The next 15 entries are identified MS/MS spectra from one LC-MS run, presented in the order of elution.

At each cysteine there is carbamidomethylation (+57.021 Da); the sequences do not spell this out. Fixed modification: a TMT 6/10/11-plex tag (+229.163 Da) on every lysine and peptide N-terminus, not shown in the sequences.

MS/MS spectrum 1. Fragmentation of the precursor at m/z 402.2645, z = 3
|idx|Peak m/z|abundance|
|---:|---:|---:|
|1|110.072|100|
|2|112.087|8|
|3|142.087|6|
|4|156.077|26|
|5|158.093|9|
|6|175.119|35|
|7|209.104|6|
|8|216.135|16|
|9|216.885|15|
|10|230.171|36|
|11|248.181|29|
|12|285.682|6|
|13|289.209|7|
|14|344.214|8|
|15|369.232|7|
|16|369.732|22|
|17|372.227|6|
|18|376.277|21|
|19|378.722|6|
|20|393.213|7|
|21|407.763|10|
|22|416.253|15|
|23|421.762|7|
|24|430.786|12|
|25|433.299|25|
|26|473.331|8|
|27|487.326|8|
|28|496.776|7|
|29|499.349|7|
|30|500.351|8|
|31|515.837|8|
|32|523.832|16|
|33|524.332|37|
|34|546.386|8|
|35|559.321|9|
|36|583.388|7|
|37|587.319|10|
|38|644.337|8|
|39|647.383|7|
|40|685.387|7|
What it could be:
1. KVSSIGR [90%]
Species: Rattus norvegicus; Residues the ladder does not order: K1-S4
Assigned peaks: imm R-NH3 112.087; y1-NH3 158.093; y1 175.119; cleaved tag 230.171; b4^2+ 430.786; b5^2+ 487.326; b6^2+ 515.837

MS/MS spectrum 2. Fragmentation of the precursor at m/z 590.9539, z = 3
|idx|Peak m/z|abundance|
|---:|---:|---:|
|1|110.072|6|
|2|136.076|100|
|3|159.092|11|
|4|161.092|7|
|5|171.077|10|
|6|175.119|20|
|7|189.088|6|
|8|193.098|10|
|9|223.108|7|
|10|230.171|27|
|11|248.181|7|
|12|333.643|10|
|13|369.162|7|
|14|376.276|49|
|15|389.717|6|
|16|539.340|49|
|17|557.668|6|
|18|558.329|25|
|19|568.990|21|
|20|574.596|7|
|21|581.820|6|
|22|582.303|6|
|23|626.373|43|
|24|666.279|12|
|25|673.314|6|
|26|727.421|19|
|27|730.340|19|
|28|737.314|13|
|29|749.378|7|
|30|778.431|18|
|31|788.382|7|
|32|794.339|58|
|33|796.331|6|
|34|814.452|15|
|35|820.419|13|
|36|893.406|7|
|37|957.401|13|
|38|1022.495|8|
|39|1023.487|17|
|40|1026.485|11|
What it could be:
1. M[Oxidation]CEAGYSTSYK [99%]
Species: Rattus norvegicus; Residues the ladder does not order: M1-E3
Assigned peaks: imm Y 136.076; internal-ST-CO 161.092; internal-ST-H2O 171.077; internal-ST 189.088; cleaved tag 230.171; y1 376.276; y2 539.340; y3 626.373; b3 666.279; b4-CH4SO 673.314; y4 727.421; b5-CH4SO 730.340; b4 737.314; b5 794.339; y5 814.452; b6-CH4SO 893.406; b6 957.401

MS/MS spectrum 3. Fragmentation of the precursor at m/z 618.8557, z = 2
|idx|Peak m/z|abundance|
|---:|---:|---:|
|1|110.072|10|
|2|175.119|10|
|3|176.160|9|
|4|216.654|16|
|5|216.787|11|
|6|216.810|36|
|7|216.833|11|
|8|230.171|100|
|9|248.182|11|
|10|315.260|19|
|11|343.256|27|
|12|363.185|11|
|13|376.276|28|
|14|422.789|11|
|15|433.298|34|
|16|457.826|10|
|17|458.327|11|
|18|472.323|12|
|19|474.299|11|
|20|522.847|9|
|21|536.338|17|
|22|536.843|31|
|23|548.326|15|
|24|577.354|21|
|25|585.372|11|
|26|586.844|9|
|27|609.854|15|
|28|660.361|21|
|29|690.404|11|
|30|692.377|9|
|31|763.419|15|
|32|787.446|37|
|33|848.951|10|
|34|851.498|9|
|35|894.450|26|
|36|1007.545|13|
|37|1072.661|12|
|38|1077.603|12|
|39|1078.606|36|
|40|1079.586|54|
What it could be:
1. IMADNSK [99%]
Residues the ladder does not order: N5-S6
Assigned peaks: cleaved tag 230.171; a1 315.260; b1 343.256; y1 376.276; b2 474.299; y3 577.354; parent-H2O^2+ 609.854; b4 660.361; y4 692.377; y5 763.419; y6 894.450

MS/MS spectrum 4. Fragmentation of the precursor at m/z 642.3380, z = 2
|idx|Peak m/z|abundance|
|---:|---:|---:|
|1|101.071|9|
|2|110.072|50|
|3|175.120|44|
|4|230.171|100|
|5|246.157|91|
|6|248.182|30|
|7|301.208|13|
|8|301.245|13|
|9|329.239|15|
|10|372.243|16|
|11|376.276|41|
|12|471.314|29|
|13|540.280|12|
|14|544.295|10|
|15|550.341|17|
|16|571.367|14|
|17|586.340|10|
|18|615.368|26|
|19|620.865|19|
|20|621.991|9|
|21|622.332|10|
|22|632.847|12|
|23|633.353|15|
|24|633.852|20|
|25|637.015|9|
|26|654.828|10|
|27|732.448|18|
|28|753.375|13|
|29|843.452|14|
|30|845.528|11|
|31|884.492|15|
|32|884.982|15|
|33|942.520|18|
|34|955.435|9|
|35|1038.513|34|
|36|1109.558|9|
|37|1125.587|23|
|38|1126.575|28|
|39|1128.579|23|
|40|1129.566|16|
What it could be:
1. VTYCVADAR [98%]
Species: Rattus norvegicus; Residues the ladder does not order: T2-C4, V5-D7
Assigned peaks: y1 175.120; cleaved tag 230.171; y2 246.157; a1 301.245; b1 329.239; b4 753.375; y8 955.435; b7 1038.513; b8 1109.558

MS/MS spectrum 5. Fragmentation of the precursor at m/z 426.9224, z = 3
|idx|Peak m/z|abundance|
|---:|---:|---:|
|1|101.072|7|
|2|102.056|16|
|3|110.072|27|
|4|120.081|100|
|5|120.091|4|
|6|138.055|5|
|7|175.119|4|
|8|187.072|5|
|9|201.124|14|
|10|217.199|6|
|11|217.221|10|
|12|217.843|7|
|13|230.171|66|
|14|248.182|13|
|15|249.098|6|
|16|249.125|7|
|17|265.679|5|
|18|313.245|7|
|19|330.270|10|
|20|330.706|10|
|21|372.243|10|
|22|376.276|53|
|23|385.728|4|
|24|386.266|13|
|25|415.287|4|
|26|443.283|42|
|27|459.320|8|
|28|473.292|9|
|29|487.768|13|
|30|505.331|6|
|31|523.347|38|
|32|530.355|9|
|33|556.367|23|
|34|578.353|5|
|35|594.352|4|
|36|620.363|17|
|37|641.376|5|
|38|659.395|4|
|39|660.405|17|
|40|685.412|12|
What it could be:
1. AAALEAM[Oxidation]K [99%]
Species: Rattus norvegicus; Residues the ladder does not order: A1-A2, A6-M7
Assigned peaks: imm E 102.056; cleaved tag 230.171; b2 372.243; y1 376.276; a3 415.287; b3 443.283; y3-CH4SO 530.355; b4 556.367; y3 594.352; y4-CH4SO 659.395; b5 685.412

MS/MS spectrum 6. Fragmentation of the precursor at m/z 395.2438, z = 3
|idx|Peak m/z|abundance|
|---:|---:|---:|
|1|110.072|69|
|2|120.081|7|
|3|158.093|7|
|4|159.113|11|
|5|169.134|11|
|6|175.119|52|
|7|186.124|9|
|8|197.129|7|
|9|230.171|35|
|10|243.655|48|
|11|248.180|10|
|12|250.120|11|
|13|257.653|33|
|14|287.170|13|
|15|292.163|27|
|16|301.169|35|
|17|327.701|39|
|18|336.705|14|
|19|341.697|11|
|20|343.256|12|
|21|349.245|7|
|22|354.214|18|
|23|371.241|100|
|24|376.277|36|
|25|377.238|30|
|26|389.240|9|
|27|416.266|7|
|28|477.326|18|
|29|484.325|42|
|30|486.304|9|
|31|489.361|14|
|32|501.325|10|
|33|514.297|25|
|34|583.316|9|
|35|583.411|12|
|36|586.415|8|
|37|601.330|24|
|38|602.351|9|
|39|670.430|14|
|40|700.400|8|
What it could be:
1. FHSVIPVR [99%]
Species: Rattus norvegicus; Residues the ladder does not order: P6-V7
Assigned peaks: imm H 110.072; imm F 120.081; y1-NH3 158.093; internal-PV-CO 169.134; y1 175.119; y3^2+ 186.124; internal-PV 197.129; cleaved tag 230.171; b2^2+ 257.653; b3-H2O^2+ 292.163; b3^2+ 301.169; b4-H2O^2+ 341.697; a1 349.245; y3-NH3 354.214; y3 371.241; b1 377.238; parent-H2O^3+ 389.240; y4 484.325; a2 486.304; b2 514.297; b3-H2O 583.316; b3 601.330; y6 670.430; b4 700.400

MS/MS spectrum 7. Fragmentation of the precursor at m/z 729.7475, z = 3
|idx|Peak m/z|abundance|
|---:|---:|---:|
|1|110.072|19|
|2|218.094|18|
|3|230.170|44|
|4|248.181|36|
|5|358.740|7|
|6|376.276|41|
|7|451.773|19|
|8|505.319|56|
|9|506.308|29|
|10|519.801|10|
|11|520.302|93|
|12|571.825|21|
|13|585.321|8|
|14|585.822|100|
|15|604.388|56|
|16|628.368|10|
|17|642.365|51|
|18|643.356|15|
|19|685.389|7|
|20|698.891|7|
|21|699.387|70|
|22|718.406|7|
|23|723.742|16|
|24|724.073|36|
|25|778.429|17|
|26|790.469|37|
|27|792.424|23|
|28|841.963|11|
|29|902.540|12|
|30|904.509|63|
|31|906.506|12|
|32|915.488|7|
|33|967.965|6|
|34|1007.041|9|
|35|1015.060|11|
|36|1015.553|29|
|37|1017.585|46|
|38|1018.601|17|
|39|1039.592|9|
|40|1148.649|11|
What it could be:
1. KEGEHMINWVEK [99%]
Residues the ladder does not order: K1-E2, G3-E4
Assigned peaks: imm H 110.072; cleaved tag 230.170; b2^2+ 358.740; y1 376.276; b4^2+ 451.773; y2 505.319; b5^2+ 520.302; b6^2+ 585.822; y3 604.388; b7^2+ 642.365; y8^2+ 643.356; b8^2+ 699.387; parent-H2O^3+ 723.742; parent-NH3^3+ 724.073; y4 790.469; b9^2+ 792.424; b10^2+ 841.963; b4 902.540; y5 904.509; y6 1017.585; b5 1039.592; y7 1148.649

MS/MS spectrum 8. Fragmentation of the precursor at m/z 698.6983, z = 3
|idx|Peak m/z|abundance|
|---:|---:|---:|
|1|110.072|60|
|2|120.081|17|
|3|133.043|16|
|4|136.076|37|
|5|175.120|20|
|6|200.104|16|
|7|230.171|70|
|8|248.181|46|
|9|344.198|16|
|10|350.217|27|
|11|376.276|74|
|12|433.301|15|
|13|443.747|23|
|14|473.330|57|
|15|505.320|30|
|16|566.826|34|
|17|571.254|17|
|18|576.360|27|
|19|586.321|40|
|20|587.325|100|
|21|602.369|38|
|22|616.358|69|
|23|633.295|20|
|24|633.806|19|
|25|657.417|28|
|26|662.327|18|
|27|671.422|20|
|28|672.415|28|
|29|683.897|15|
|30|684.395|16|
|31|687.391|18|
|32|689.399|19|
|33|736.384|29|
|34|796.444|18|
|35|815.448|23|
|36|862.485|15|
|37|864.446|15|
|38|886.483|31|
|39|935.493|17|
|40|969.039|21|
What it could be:
1. ADTVAQALCAQCAEK [99%]
Species: Rattus norvegicus; Residues the ladder does not order: A1-V4, L8-C9
Assigned peaks: imm C(cam) 133.043; cleaved tag 230.171; y1 376.276; y2 505.320; y3 576.360; b4 616.358; b5 687.391; y4 736.384; b6 815.448; y5 864.446; b7 886.483; y6 935.493

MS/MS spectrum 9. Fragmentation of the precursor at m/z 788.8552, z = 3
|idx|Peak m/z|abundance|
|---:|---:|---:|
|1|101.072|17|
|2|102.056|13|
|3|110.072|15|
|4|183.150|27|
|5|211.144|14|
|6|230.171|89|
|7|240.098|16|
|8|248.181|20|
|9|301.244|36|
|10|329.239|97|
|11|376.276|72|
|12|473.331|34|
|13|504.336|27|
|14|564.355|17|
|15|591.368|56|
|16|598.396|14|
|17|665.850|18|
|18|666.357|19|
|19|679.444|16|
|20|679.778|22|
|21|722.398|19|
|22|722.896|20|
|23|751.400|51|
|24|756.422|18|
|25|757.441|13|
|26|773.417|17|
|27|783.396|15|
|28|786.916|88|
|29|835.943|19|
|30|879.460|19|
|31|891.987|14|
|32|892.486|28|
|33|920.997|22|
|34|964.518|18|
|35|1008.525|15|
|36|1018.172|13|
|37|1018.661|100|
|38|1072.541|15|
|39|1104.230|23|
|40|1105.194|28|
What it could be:
1. VPLVAEKPLKEPK [90%]
Species: Rattus norvegicus; Residues the ladder does not order: P2-K7, P8-E11
Assigned peaks: imm E 102.056; cleaved tag 230.171; a1 301.244; b1 329.239; y1 376.276; y2 473.331; b7^2+ 598.396; y12^3+ 679.444; y12^3+ isotope 679.778; y12^2+ 1018.661

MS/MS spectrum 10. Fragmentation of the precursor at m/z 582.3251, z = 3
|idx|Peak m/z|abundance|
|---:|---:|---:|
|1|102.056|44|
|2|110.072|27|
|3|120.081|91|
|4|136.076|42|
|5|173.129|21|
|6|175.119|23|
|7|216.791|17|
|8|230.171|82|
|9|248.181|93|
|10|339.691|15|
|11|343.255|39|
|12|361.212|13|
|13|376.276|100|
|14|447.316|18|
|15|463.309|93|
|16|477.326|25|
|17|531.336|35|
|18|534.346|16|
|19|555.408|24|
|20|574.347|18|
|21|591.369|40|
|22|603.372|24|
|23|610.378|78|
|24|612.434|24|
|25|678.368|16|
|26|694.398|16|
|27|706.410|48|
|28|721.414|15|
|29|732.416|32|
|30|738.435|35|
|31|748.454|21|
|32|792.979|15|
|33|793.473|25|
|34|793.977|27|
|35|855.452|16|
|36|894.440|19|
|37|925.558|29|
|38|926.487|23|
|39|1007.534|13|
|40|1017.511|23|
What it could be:
1. STLM[Oxidation]DTLFNTK [99%]
Residues the ladder does not order: S1-L3, D5-T6
Assigned peaks: imm F 120.081; cleaved tag 230.171; y4-NH3^2+ 361.212; y1 376.276; y2 477.326; b3 531.336; y3-NH3 574.347; y3 591.369; b4 678.368; y4-NH3 721.414; y4 738.435; b6 894.440; b7 1007.534

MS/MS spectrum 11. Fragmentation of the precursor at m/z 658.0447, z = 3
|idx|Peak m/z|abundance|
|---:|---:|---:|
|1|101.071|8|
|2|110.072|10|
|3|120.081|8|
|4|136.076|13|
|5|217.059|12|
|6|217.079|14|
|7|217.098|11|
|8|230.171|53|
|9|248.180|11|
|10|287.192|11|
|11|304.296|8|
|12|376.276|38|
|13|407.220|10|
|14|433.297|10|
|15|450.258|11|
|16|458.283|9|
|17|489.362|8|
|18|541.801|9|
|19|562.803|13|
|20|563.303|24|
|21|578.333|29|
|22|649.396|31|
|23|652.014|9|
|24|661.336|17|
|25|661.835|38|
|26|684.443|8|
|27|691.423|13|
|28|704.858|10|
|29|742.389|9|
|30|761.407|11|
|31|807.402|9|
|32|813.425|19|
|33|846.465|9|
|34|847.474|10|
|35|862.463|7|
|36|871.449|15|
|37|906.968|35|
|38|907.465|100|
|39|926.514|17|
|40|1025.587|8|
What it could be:
1. NPDSVALVQQLSDK [99%]
Species: Rattus norvegicus; Residues the ladder does not order: N1-V5, S12-D13
Assigned peaks: imm Q 101.071; cleaved tag 230.171; y1 376.276; y3 578.333; y4 691.423; b5 742.389; b6 813.425; b7 926.514; b8 1025.587

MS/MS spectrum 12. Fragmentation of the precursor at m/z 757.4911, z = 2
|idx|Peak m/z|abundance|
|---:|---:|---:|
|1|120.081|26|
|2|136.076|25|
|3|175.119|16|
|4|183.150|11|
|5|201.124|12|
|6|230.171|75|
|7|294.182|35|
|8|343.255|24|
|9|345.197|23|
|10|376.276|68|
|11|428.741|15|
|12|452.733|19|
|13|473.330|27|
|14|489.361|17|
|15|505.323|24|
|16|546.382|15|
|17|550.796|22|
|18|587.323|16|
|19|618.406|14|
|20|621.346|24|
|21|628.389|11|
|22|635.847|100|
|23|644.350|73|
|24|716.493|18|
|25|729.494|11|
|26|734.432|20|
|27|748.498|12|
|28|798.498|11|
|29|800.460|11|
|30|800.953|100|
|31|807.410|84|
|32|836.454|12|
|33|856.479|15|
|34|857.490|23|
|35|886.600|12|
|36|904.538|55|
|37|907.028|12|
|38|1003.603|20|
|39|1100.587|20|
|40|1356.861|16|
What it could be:
1. DLGLGLGLGLK [99%]
Species: Rattus norvegicus; Residues the ladder does not order: L2-L4, G5-L6, G7-L8
Assigned peaks: cleaved tag 230.171; b1 345.197; y1 376.276; y2 489.361; y3 546.382; b4 628.389; y5 716.493; b6 798.498; y7 886.600

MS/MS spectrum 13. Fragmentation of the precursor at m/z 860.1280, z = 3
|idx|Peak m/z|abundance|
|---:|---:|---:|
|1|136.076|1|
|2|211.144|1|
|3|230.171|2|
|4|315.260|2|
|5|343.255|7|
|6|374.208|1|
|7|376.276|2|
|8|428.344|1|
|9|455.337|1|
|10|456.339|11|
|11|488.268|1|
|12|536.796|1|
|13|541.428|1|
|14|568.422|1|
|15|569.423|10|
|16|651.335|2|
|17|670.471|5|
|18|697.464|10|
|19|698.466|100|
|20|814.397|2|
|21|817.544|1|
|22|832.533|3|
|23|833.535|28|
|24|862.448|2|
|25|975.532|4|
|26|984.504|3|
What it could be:
1. QSGSTTALPLYFVGLYCDK [90%]
Species: Rattus norvegicus; Residues the ladder does not order: Q1-A7, P9-V13, G14-L15, C17-D18
Assigned peaks: imm Y 136.076; cleaved tag 230.171; y1 376.276; y3 651.335; y4 814.397; b7 862.448; b8 975.532; y6 984.504

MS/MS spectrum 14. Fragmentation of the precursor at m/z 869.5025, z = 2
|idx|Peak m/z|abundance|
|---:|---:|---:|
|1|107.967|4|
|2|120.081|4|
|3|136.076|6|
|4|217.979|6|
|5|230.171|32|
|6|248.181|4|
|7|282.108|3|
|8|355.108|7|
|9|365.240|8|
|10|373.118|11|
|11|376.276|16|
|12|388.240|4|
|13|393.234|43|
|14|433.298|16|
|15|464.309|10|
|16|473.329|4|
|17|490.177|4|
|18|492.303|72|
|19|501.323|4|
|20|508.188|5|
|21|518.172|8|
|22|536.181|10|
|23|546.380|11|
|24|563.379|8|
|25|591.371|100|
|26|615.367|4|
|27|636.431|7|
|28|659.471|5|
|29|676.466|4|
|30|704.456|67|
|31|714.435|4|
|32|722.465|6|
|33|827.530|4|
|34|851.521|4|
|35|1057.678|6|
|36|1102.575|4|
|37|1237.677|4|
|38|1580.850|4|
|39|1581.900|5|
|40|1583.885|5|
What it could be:
1. SAINVLCDFLK [90%]
Species: Rattus norvegicus; Residues the ladder does not order: S1-A2, L6-D8, F9-L10
Assigned peaks: imm F 120.081; cleaved tag 230.171; y1 376.276; b2 388.240; a3 473.329; b3 501.323; b4 615.367; y3 636.431; b5 714.435; b8 1102.575; y8 1237.677

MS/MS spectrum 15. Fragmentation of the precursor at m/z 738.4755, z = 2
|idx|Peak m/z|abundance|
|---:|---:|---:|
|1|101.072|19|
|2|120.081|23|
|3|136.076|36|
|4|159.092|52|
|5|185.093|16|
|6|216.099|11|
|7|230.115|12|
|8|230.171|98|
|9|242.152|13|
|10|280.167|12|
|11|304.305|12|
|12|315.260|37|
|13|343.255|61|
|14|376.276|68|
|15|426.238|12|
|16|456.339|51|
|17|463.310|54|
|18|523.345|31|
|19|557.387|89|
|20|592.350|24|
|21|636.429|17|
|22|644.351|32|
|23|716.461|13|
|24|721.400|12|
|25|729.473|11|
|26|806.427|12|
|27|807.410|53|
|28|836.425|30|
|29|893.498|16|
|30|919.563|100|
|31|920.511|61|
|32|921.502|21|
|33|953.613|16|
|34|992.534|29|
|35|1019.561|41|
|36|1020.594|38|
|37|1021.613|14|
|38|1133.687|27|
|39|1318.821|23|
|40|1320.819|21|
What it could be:
1. ILTPWLFK [99%]
Species: Rattus norvegicus; Residues the ladder does not order: P4-W5
Assigned peaks: imm F 120.081; imm W 159.092; cleaved tag 230.171; a1 315.260; b1 343.255; y1 376.276; b2 456.339; y2 523.345; b3 557.387; y3 636.429; parent-H2O^2+ 729.473; y5 919.563; b6 953.613; y7 1133.687

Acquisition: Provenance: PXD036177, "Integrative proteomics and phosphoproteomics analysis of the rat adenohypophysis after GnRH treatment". Material from Rattus norvegicus was analysed. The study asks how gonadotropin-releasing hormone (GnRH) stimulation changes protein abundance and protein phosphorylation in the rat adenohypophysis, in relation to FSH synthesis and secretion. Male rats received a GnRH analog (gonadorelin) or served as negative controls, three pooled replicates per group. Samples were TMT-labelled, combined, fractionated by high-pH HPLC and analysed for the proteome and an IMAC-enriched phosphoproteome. Experimental condition: material: adenohypophysis; multiplexed conditions: negative control and GnRH (gonadorelin) treated. Protein digestion was performed with trypsin. Spectra were recorded on Q Exactive HF using HCD fragmentation.